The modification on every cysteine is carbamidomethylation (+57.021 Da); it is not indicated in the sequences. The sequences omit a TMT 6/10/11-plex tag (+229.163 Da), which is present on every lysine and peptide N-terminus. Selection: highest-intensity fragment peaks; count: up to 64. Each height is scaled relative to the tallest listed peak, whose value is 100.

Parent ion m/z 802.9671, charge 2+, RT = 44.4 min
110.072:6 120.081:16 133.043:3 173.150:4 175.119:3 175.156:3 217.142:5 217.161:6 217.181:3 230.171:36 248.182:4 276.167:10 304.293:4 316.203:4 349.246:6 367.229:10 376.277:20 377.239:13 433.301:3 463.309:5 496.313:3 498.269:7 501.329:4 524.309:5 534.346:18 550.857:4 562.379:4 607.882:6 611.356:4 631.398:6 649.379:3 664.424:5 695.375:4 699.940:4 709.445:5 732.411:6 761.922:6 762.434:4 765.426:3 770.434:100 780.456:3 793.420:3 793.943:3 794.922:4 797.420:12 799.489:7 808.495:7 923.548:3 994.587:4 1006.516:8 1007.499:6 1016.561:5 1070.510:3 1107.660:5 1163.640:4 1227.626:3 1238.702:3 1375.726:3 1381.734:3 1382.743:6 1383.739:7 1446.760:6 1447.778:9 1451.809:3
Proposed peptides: {"HMLADVFSVK": "98%"}
Modifications: only the fixed ones
Theoretical neutral mass: 1603.9162 Da
Share of listed intensity explained: 28%
Backbone bonds with an ion: 8 of 9
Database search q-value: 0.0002
Measured neutral mass: 1603.920 Da
Fragment ions:
| m/z | ion |
|---|---|
| 110.072 | H immonium |
| 120.081 | F immonium |
| 230.171 | cleaved tag |
| 367.229 | b1 |
| 376.277 | y1 |
| 498.269 | b2 |
| 562.379 | y3 |
| 611.356 | b3 |
| 709.445 | y4 |
| 797.420 | b5 |
| 923.548 | y6 |
| 994.587 | y7 |
| 1107.660 | y8 |
| 1238.702 | y9 |

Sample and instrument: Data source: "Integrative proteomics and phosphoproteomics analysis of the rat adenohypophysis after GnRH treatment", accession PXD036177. The sample was obtained from Rattus norvegicus. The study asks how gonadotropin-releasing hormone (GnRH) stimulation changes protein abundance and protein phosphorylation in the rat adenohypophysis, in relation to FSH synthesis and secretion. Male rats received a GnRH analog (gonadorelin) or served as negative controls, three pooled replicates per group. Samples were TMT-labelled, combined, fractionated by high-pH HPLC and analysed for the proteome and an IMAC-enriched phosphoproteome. The sample: material: adenohypophysis; multiplexed conditions: negative control and GnRH (gonadorelin) treated. The protease here was trypsin. MS/MS on Q Exactive HF, fragmentation by HCD.